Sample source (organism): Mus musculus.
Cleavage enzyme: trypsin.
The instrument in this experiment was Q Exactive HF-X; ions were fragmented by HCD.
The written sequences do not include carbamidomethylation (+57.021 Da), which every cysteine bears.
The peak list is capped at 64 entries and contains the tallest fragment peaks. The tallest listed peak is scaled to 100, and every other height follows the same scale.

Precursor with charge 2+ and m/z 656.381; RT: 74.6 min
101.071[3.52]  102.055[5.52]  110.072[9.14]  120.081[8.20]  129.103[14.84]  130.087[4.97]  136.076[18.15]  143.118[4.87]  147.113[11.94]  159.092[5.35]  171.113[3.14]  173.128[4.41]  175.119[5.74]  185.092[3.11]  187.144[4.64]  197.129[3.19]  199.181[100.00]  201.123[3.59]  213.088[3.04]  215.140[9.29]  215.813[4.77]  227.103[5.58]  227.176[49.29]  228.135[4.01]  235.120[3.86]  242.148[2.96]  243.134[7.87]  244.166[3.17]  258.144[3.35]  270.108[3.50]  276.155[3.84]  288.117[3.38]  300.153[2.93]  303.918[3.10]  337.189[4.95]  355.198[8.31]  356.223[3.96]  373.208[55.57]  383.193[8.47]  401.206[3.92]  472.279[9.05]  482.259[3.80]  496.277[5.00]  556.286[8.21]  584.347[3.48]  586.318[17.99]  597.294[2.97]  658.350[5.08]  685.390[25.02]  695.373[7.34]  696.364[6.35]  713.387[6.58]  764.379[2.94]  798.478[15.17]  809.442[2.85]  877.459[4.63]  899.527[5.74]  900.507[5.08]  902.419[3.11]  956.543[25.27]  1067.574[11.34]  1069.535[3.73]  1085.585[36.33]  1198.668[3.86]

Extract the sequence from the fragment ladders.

The neutral mass of the precursor (m/z 656.381, 2+) is 1310.747 Da.

We read the y series from the C-terminus, starting from water plus a proton (19.018):
y1 147.113: +128.095 = K
y2 276.155: +129.042 = E
y3 373.208: +97.053 = P
y4 472.279: +99.071 = V
y5 586.318: +114.039 = N
y6 685.390: +99.072 = V
y7 798.478: +113.088 = L/I
y8 899.527: +101.049 = T
y9 956.543: +57.016 = G
y10 1085.585: +129.042 = E
y11 1198.668: +113.083 = L/I
End of the y ladder to MH+: 113.09 = L/I

b ladder (N-terminus first), start = proton (1.007):
b2 227.176: +226.169 = perhaps L/I + L/I
b3 356.223: +129.047 = E

The spectrum matches LLEGTIVNVPEK, whose calculated mass is 1310.745 Da. Note that the steps do not separate L from I.

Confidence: 0.99
Identified fragments: 199.181 is a2, 373.208 is y3, 227.176 is b2, 1085.585 is y10, 956.543 is y9, 685.390 is y6, 586.318 is y5, 798.478 is y7, 129.103 is y1-H2O, 147.113 is y1, 1067.574 is y10-H2O, 215.140 is internal-TI, 472.279 is y4, 355.198 is y3-H2O, 243.134 is internal-LE, 899.527 is y8, 227.103 is internal-PE, 102.055 is Imm-E, 496.277 is b5-H2O, 130.087 is y1-NH3, 187.144 is internal-TI-CO, 356.223 is b3, 401.206 is internal-LEGT, 1198.668 is y11, 276.155 is y2, 270.108 is internal-EGT-H2O, 288.117 is internal-EGT, 258.144 is y2-H2O, 197.129 is internal-VP, 300.153 is internal-LEG